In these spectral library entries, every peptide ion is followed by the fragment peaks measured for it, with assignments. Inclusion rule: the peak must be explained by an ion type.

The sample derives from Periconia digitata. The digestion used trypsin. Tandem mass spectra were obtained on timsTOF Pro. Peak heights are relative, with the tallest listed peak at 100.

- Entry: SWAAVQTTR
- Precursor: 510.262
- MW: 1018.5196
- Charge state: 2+
      m/e     I (%)       ion
  246.118         7        a2
  274.115         3        b2
  345.156         6        b3
  359.201         1    y3-H2O
  505.268        10        y4
  604.336        24        y5
  658.353         2    y6-NH3
  675.375        52        y6
  746.409       100        y7
  915.467         5    y8-NH3
  932.490         1        y8
Confidence: 99%

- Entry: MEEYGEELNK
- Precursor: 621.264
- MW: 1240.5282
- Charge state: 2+
      m/e     I (%)       ion
  233.090         4        a2
  243.135         3 internal-EL
  261.089         3        b2
  362.133         3        a3
  372.122         2    b3-H2O
  374.232         3        y3
  390.131        18        b3
  503.281        10        y4
  525.198         7        a4
  553.194         6        b4
  610.219         3        b5
  632.319        12        y5
  672.309         4    y6-NH3
  689.341        61        y6
  739.252         3        b6
  852.403        68        y7
  868.304         3        b7
  963.426        11    y8-H2O
  981.448       100        y8
 1093.458         5    y9-NH3
 1110.487        39        y9
Confidence: 99%